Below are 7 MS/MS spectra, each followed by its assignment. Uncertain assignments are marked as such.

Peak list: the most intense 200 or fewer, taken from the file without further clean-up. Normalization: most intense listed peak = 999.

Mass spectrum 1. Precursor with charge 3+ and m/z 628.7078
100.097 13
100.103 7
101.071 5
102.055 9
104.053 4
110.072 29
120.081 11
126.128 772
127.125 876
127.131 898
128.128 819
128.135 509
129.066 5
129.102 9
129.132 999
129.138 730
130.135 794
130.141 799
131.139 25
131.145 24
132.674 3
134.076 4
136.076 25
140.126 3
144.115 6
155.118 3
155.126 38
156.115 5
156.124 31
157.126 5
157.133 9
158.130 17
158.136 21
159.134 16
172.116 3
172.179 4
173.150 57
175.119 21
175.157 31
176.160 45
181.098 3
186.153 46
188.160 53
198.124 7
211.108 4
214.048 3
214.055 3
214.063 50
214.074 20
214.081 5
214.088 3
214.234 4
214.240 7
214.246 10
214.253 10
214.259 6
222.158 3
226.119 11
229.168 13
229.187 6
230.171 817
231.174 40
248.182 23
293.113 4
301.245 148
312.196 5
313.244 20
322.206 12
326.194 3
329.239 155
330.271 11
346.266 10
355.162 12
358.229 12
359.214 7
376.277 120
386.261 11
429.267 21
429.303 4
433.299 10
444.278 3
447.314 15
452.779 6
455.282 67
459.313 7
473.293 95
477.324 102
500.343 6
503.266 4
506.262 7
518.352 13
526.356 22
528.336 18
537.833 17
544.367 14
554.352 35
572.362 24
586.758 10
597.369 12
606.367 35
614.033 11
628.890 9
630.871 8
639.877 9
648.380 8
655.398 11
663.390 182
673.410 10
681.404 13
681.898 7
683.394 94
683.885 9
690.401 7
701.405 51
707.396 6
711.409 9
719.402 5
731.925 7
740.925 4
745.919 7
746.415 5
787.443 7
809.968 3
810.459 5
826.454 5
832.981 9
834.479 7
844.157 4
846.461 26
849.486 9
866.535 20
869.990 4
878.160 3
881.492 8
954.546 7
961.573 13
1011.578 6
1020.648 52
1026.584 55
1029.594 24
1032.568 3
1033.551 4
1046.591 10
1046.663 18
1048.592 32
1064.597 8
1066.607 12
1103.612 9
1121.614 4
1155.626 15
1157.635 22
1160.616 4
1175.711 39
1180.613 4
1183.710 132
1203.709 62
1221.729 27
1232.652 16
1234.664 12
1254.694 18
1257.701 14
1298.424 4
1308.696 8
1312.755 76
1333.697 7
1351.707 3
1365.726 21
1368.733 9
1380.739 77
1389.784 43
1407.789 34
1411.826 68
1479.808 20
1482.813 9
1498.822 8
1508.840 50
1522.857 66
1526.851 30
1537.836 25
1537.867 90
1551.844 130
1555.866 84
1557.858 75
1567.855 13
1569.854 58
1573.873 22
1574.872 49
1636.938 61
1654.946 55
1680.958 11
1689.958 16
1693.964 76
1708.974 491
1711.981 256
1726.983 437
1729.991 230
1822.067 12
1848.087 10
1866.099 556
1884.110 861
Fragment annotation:
376.277  y1
447.314  y2
518.352  y3
810.459  y5
359.214  b1
452.779  b4++
961.573  b5
537.833  b6++
1203.709  b7
683.885  b8++
719.402  b9++
1508.840  b10
429.303  y2-H2O
500.343  y3-H2O
745.919  b10-H2O++
1175.711  a7
1884.110  precursor
102.055  E immonium
136.076  Y immonium
230.171  tag ion
126.128  tag reporter
127.125  tag reporter
127.131  tag reporter
128.128  tag reporter
128.135  tag reporter
129.132  tag reporter
129.138  tag reporter
130.135  tag reporter
130.141  tag reporter
131.139  tag reporter
131.145  tag reporter
231.174  tag ion isotope
746.415  b10-H2O++ isotope
Sequence: (tmt)-EK(tmt)STGLEYAAK(tmt) - fairly confident

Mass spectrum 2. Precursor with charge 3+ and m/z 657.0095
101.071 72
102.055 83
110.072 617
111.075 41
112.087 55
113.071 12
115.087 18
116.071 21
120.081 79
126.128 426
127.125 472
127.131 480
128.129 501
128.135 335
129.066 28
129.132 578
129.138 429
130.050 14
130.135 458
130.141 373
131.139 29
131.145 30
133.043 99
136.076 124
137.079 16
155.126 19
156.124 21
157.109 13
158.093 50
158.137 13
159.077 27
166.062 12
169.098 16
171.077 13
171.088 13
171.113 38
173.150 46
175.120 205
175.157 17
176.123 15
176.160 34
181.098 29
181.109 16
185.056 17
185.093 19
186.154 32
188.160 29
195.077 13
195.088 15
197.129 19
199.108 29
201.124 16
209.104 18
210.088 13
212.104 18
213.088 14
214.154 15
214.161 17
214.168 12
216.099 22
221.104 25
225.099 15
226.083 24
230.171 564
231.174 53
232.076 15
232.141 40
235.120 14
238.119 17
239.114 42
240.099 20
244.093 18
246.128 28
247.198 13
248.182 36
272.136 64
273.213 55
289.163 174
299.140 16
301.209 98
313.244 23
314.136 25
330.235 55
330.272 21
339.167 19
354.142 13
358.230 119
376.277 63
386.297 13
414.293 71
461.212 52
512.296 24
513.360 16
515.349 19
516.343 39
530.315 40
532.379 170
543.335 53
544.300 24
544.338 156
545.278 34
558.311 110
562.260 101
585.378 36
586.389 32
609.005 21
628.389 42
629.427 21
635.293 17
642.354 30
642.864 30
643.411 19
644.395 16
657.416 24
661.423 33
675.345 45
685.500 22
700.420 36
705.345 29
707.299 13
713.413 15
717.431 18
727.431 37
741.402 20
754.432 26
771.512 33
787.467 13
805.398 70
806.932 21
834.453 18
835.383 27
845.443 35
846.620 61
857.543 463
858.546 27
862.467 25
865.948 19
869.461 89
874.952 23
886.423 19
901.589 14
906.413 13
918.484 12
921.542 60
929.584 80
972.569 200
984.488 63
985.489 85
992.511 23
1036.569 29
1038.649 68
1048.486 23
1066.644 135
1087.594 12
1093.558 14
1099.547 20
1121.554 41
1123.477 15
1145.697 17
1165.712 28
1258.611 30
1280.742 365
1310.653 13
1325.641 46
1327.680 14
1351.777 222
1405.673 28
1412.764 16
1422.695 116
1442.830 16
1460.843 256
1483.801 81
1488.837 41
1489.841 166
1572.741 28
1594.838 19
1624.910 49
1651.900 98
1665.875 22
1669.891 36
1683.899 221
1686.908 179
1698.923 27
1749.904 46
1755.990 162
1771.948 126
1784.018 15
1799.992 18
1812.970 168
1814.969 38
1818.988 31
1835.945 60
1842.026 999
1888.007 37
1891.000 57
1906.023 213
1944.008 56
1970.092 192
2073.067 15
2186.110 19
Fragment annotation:
175.120  y1
532.379  y2
661.423  y3
921.542  y5
1036.569  y6
358.230  b1
558.311  b3
705.345  b4
1048.486  b7
157.109  y1-H2O
158.093  y1-NH3
515.349  y2-NH3
643.411  y3-H2O
644.395  y3-NH3
857.543  y5-CH4SO
972.569  y6-CH4SO
1087.594  y7-CH4SO
754.432  b5-CH4SO
869.461  b6-CH4SO
984.488  b7-CH4SO
330.235  a1
530.315  a3
101.071  Q immonium
102.055  E immonium
112.087  R-NH3 immonium
230.171  tag ion
126.128  tag reporter
127.125  tag reporter
127.131  tag reporter
128.129  tag reporter
128.135  tag reporter
129.132  tag reporter
129.138  tag reporter
130.135  tag reporter
130.141  tag reporter
131.139  tag reporter
131.145  tag reporter
176.123  y1 isotope
231.174  tag ion isotope
858.546  y5-CH4SO isotope
Sequence: (tmt)-QAEM(ox)LDDLM(ox)EK(tmt)R - fairly confident

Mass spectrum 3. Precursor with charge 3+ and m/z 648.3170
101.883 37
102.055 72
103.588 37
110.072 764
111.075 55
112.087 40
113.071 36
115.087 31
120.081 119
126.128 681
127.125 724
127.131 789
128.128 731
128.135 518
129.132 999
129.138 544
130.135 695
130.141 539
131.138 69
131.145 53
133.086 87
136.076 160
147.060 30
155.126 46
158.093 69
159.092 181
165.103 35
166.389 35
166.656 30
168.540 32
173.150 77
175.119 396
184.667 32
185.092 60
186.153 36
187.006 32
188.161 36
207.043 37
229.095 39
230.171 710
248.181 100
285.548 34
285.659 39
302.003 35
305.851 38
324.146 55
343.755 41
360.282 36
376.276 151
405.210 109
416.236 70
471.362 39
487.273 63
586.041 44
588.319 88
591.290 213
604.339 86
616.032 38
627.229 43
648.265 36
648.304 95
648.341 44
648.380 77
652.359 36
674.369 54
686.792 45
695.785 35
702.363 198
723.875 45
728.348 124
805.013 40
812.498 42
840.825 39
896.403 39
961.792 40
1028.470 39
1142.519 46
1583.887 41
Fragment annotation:
175.119  y1
405.210  y3
591.290  y4
728.348  y5
1028.470  y7
1142.519  y8
416.236  b2
487.273  b3
588.319  b4
702.363  b5
158.093  y1-NH3
674.369  a5
229.095  internal-NN
324.146  internal-WH
102.055  E immonium
110.072  H immonium
112.087  R-NH3 immonium
159.092  W immonium
230.171  tag ion
126.128  tag reporter
127.125  tag reporter
127.131  tag reporter
128.128  tag reporter
128.135  tag reporter
129.132  tag reporter
129.138  tag reporter
130.135  tag reporter
130.141  tag reporter
131.138  tag reporter
131.145  tag reporter
111.075  H immonium isotope
Sequence: (tmt)-ADATNVNNWHWTER - confident

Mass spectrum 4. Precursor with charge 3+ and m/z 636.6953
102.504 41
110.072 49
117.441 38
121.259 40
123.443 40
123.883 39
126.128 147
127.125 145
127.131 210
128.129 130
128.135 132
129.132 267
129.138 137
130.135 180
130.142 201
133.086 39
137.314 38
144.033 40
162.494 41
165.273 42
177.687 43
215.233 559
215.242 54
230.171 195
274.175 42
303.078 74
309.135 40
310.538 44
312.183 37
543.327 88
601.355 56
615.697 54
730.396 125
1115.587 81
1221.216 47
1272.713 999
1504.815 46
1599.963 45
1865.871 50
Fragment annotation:
601.355  b6++
1272.713  b7
230.171  tag ion
126.128  tag reporter
127.125  tag reporter
127.131  tag reporter
128.129  tag reporter
128.135  tag reporter
129.132  tag reporter
129.138  tag reporter
130.135  tag reporter
130.142  tag reporter
Sequence: (tmt)-QK(tmt)LEEDAEMK(tmt) - tentative

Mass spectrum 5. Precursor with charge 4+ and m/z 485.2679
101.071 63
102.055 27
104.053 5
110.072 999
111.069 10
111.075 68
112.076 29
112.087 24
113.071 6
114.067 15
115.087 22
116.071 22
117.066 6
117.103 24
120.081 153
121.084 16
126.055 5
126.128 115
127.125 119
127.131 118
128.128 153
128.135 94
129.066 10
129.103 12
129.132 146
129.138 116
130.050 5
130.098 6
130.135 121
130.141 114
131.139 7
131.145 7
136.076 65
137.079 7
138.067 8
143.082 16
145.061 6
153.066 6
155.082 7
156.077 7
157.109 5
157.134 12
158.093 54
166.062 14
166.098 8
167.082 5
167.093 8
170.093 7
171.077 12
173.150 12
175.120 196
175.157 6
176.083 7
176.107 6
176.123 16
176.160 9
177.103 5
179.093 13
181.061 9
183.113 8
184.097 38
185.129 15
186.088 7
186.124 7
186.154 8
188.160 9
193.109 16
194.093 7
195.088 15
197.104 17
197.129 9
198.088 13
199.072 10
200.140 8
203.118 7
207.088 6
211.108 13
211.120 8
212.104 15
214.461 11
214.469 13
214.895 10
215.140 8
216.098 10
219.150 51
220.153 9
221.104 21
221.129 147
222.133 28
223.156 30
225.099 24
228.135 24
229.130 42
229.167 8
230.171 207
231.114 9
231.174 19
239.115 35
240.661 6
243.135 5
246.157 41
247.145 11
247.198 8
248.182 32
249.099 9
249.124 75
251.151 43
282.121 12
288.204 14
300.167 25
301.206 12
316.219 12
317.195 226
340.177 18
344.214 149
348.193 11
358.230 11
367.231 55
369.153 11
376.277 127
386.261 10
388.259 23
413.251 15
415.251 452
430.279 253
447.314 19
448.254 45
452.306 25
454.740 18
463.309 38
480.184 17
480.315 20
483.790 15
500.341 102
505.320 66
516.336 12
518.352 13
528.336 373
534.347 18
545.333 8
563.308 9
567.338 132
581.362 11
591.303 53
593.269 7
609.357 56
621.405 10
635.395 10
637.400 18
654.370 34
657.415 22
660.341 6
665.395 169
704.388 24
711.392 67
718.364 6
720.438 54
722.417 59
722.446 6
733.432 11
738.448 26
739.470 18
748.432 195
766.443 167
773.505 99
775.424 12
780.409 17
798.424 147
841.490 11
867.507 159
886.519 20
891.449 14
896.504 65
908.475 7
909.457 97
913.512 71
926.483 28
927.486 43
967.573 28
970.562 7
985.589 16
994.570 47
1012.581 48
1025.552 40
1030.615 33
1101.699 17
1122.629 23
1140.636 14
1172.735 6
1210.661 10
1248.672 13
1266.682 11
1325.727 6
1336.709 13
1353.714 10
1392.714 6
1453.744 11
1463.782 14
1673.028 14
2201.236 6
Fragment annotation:
175.120  y1
246.157  y2
317.195  y3
430.279  y4
567.338  y5
654.370  y6
711.392  y7
798.424  y8
926.483  y9
1025.552  y10
344.214  b1
415.251  b2
528.336  b3
665.395  b4
766.443  b5
913.512  b6
1012.581  b7
1140.636  b8
157.109  y1-H2O
158.093  y1-NH3
229.130  y2-NH3
300.167  y3-NH3
413.251  y4-NH3
780.409  y8-H2O
908.475  y9-H2O
909.457  y9-NH3
454.740  y9-H2O++
1392.714  y13-H2O
748.432  b5-H2O
448.254  b6-H2O++
994.570  b7-H2O
1122.629  b8-H2O
1266.682  b10-H2O
1353.714  b11-H2O
316.219  a1
500.341  a3
637.400  a4
738.448  a5
115.087  internal-AA-CO
117.066  internal-SG-CO
143.082  internal-AA
145.061  internal-SG
157.134  internal-AI-CO
185.129  internal-AI
197.104  internal-SH-CO
198.088  internal-QS-H2O
200.140  internal-VQ-CO
207.088  internal-SH-H2O
211.120  internal-HT-CO
216.098  internal-QS
219.150  internal-FV-CO
221.104  internal-HT-H2O
221.129  internal-TF-CO
223.156  internal-IH-CO
225.099  internal-SH
228.135  internal-VQ
231.114  internal-TF-H2O
239.115  internal-HT
247.145  internal-FV
249.124  internal-TF
251.151  internal-IH
282.121  internal-GSH
348.193  internal-TFV
369.153  internal-SGSH
101.071  Q immonium
110.072  H immonium
112.087  R-NH3 immonium
120.081  F immonium
230.171  tag ion
126.128  tag reporter
127.125  tag reporter
127.131  tag reporter
128.128  tag reporter
128.135  tag reporter
129.132  tag reporter
129.138  tag reporter
130.135  tag reporter
130.141  tag reporter
131.139  tag reporter
131.145  tag reporter
111.075  H immonium isotope
121.084  F immonium isotope
220.153  internal-FV-CO isotope
222.133  internal-TF-CO isotope
231.174  tag ion isotope
Sequence: (tmt)-NAIHTFVQSGSHLAAR - confident

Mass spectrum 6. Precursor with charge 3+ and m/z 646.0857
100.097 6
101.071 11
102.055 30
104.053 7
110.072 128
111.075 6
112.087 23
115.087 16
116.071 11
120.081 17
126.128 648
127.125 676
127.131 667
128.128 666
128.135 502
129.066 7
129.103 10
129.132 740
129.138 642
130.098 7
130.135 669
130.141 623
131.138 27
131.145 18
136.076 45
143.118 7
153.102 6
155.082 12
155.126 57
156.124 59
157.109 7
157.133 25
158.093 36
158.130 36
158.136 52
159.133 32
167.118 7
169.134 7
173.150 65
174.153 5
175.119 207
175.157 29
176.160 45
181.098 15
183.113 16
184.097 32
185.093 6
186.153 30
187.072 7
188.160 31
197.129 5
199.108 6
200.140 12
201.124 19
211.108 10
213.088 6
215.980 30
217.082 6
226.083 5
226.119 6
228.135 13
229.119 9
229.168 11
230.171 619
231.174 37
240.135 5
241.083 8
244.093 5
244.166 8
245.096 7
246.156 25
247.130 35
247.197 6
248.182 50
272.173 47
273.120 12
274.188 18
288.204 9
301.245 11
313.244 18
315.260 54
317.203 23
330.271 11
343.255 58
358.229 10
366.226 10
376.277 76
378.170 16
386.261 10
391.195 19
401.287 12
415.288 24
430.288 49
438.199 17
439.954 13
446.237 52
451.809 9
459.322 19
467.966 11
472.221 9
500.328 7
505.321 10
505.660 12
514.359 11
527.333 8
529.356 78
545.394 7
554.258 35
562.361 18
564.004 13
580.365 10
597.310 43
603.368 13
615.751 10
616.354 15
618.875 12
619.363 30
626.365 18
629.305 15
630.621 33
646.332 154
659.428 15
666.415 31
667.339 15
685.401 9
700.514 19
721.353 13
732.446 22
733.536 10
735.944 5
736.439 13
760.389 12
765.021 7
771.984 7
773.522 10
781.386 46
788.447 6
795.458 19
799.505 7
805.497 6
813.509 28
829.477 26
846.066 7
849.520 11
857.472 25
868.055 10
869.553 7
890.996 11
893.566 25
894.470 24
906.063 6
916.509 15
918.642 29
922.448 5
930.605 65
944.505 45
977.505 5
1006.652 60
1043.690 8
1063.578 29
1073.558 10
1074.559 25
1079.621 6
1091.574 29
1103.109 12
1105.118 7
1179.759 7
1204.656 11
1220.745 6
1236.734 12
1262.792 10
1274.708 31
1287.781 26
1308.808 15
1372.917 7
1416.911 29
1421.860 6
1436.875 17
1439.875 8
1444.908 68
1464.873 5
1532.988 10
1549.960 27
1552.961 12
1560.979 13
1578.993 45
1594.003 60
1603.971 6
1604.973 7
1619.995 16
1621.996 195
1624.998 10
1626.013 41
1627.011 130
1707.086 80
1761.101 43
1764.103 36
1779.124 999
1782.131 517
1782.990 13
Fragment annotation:
376.277  y1
733.536  y2
893.566  y3
1006.652  y4
1236.734  y6
618.875  y6++
1594.003  y7
343.255  b1
700.514  b2
401.287  b3++
930.605  b4
1043.690  b5
1560.979  b7
771.984  b7-H2O++
315.260  a1
1532.988  a7
102.055  E immonium
230.171  tag ion
126.128  tag reporter
127.125  tag reporter
127.131  tag reporter
128.128  tag reporter
128.135  tag reporter
129.132  tag reporter
129.138  tag reporter
130.135  tag reporter
130.141  tag reporter
131.138  tag reporter
131.145  tag reporter
231.174  tag ion isotope
Sequence: (tmt)-IK(tmt)TELC(cam)K(tmt)K(tmt) - fairly confident

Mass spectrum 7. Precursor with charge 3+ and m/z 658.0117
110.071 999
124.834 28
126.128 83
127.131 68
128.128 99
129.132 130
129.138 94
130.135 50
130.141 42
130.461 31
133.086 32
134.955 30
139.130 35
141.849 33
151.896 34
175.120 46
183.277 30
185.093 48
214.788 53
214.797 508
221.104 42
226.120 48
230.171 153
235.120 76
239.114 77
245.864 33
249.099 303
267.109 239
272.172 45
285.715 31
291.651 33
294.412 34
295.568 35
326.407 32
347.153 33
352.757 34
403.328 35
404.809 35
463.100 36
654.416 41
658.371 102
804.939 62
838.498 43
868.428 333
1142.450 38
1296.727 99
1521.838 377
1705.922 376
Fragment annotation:
175.120  y1
272.172  y2
868.428  y8
1296.727  y10
1521.838  y12
804.939  y13++
1705.922  y14
267.109  b2
249.099  b2-H2O
239.114  a2
185.093  internal-PS
226.120  internal-PQ
235.120  internal-HP
654.416  internal-PQAK(tmt)
838.498  internal-PSPQAK(tmt)
110.071  H immonium
230.171  tag ion
126.128  tag reporter
127.131  tag reporter
128.128  tag reporter
129.132  tag reporter
129.138  tag reporter
130.135  tag reporter
130.141  tag reporter
Sequence: (ac)-SHPSPQAK(tmt)PSNPSNPR - fairly confident

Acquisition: The sample under study is from Homo sapiens. Proteins were subjected to digestion with trypsin. The experiment used Q Exactive HF-X as its mass spectrometer. Peaks come from MaxQuant's processed lists, in which most multiply charged fragments are given as 1+.